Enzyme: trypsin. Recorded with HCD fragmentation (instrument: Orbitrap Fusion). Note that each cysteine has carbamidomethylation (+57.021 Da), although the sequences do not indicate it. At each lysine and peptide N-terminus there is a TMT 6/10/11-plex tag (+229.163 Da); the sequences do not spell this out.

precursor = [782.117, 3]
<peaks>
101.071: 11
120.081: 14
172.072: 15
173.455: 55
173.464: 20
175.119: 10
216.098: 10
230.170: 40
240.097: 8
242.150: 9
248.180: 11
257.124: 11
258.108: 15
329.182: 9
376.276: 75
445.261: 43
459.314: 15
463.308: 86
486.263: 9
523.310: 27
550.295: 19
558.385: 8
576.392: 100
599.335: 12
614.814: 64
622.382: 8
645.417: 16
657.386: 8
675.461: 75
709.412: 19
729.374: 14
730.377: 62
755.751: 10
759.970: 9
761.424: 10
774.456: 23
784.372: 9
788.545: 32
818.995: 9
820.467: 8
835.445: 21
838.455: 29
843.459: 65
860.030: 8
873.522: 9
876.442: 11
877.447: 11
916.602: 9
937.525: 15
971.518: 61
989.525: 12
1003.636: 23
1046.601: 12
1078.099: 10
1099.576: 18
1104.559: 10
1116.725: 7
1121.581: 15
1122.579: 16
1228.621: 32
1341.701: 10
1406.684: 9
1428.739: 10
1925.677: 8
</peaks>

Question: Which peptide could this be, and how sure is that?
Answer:
  SQPGMLQQELSQLVLSK (0.99)

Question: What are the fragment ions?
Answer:
376.28,y(1)
463.31,y(2)
576.39,y(3)
675.46,y(4)
788.55,y(5)
916.60,y(6)
1003.64,y(7)
1116.73,y(8)
445.26,b(2)
599.34,b(4)
730.38,b(5)
843.46,b(6)
971.52,b(7)
1099.58,b(8)
1228.62,b(9)
1341.70,b(10)
1428.74,b(11)
558.39,y(3)-H2O
216.10,int SQ
240.10,int QE-H2O
242.15,int LQ
257.12,int QQ
258.11,int QE
329.18,int LSQ
101.07,Imm-Q
230.17,cleaved tag

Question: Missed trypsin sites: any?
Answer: No missed sites.

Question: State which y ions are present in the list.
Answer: y1, y2, y3, y4, y5, y6, y7 and y8.

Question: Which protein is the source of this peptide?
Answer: Spermidine/spermine N(1)-acetyltransferase-like protein 1 (SATL1, Q86VE3), residues 85 to 101.